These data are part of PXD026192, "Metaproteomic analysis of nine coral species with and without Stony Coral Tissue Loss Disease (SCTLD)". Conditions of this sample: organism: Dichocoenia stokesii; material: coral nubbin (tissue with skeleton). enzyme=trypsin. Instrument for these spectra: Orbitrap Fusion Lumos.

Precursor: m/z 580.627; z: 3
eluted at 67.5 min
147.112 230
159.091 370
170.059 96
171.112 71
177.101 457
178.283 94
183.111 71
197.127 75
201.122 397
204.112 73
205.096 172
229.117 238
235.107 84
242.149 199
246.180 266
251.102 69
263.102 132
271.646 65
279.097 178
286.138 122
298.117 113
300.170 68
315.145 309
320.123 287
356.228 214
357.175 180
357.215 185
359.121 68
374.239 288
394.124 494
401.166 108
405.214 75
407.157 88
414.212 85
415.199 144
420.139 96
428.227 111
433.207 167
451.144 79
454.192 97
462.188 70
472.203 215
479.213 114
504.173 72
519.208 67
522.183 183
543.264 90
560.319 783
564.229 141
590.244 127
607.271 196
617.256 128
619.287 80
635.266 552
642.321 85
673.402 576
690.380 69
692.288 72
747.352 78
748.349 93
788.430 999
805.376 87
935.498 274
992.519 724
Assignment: YDDIGALGFDLWQVK
Conf.: 0.85
Other possibilities: YDDIGAIGFDLWQVK [0.15]
The I/L forms fit the peaks equally well.
Modifications: none
Calculated monoisotopic mass: 1738.8566 Da
Matched intensity: 81%
Cleavages seen: 12 of 14
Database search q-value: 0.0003
Measured neutral mass: 1738.859 Da
Matched peaks, assuming the first: 147.112 = y1 | 246.180 = y2 | 374.239 = y3 | 560.319 = y4 | 673.402 = y5 | 788.430 = y6 | 935.498 = y7 | 992.519 = y8 | 279.097 = b2 | 394.124 = b3 | 564.229 = b5 | 635.266 = b6 | 748.349 = b7 | 805.376 = b8 | 356.228 = y3-H2O | 357.215 = y3-NH3 | 617.256 = b6-H2O | 251.102 = a2 | 607.271 = a6 | 171.112 = IG internal | 177.101 = GF-CO internal | 201.122 = DI-CO internal | 205.096 = GF internal | 229.117 = DI internal | 235.107 = FD-CO internal | 242.149 = IGA internal | 263.102 = FD internal | 286.138 = DIG internal | 300.170 = LW internal | 315.145 = WQ internal | 320.123 = GFD internal | 357.175 = DIGA internal | 401.166 = DDIG internal | 414.212 = WQV internal | 415.199 = DLW internal | 428.227 = LWQ internal | 433.207 = LGFD internal | 159.091 = W immonium